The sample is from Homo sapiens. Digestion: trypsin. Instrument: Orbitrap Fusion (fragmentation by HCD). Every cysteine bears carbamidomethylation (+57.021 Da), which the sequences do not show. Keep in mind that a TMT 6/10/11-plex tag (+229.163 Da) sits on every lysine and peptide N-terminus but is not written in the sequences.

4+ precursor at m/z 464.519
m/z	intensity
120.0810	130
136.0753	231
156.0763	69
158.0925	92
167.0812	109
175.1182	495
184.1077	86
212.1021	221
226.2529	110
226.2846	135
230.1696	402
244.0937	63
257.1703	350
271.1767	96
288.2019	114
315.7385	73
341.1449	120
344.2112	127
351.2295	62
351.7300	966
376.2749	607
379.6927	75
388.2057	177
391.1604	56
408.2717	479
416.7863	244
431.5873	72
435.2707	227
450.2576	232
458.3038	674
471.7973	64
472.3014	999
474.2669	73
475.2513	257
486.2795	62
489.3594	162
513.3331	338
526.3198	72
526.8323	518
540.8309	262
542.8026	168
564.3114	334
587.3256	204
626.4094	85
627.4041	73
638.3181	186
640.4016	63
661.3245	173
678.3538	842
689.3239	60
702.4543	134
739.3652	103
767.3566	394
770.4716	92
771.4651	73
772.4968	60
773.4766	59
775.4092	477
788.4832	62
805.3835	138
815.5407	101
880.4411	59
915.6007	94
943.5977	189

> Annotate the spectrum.
- y(1), 175.1182
- y(2), 288.2019
- y(3), 435.2707
- y(4), 564.3114
- y(5), 678.3538
- y(6), 775.4092
- y(6)(2+), 388.2057
- b(2), 702.4543
- b(2)(2+), 351.7300
- b(3), 815.5407
- b(3)(2+), 408.2717
- b(4), 943.5977
- b(4)(2+), 472.3014
- b(5)(2+), 540.8309
- b(8)(3+), 474.2669
- y(1)-NH3, 158.0925
- y(2)-NH3, 271.1767
- y(5)-NH3, 661.3245
- y(6)-NH3(2+), 379.6927
- a(4), 915.6007
- internal PN-CO, 184.1077
- internal PN, 212.1021
- internal NE, 244.0937
- internal PNE, 341.1449
- internal NEF, 391.1604
- imm(F), 120.0810
- whole tag, 230.1696

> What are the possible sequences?
KDLQHPNEFIR
Probability: 0.99
Could also be: none